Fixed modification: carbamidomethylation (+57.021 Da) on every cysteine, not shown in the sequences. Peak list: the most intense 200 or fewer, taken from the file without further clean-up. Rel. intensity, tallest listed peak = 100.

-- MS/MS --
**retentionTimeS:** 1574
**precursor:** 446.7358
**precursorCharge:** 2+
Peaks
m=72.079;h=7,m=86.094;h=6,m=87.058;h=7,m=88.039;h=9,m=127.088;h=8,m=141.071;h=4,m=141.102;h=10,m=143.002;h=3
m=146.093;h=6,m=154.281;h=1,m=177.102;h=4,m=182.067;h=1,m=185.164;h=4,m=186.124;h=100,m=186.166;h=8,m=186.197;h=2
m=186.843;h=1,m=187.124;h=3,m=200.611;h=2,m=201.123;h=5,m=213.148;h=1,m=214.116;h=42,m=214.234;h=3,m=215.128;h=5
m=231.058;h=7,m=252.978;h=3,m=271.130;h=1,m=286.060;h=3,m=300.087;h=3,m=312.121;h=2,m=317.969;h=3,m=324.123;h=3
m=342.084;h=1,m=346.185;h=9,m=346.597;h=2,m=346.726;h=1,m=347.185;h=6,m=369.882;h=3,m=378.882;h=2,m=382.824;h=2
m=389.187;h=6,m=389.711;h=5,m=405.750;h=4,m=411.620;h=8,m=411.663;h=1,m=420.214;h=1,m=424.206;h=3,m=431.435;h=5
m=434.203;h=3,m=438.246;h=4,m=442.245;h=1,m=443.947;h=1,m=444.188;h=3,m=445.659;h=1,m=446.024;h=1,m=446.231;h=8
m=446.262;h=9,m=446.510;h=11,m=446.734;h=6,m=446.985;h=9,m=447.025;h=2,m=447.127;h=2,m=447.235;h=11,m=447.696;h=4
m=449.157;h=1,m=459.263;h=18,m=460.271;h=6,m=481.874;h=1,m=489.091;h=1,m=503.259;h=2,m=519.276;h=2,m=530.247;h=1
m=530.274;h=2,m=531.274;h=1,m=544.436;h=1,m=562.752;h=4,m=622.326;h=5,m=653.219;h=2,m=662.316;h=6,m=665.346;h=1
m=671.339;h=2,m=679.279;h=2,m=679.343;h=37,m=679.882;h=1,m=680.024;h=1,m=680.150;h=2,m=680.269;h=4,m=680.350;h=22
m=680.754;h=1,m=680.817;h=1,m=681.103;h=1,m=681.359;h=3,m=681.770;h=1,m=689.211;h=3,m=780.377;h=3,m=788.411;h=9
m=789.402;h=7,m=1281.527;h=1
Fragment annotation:
a2	186.12
b2	214.12
y7	679.34
y5	459.26
y4	346.19
imm(V)	72.08
y7-NH3	662.32
imm(L/I)	86.09
prec++	446.73
y8++	389.71
y6	622.33
b4	434.20
y5-NH3	442.25
b5-NH3	530.25
ID: NVGYLGGGR (0.98)
Bond coverage: 5 of 8
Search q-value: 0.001
Source protein: Uncharacterized protein (HFX_0896, I3R307)
Species: Haloferax mediterranei
Measured neutral mass: 891.457 Da
Residues whose order the peaks leave open: G6-R9

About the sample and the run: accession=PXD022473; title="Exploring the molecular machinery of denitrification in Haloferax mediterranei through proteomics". The sample was obtained from Haloferax mediterranei ATCC 33500. Sample details: strain: R-4 (ATCC 33500); material: membrane fraction (detergent micelles); genotype: wild type; treatment: anaerobic with 50 mM nitrate (denitrifying); time: 6 days anaerobic incubation; medium: 20% salt water with 0.5% yeast extract; extract: Triton X-100 solubilised membrane proteins; method: reversed-phase peptide LC, positive ESI QTOF, Auto MS/MS. The peptides result from digestion with trypsin. These are CID spectra.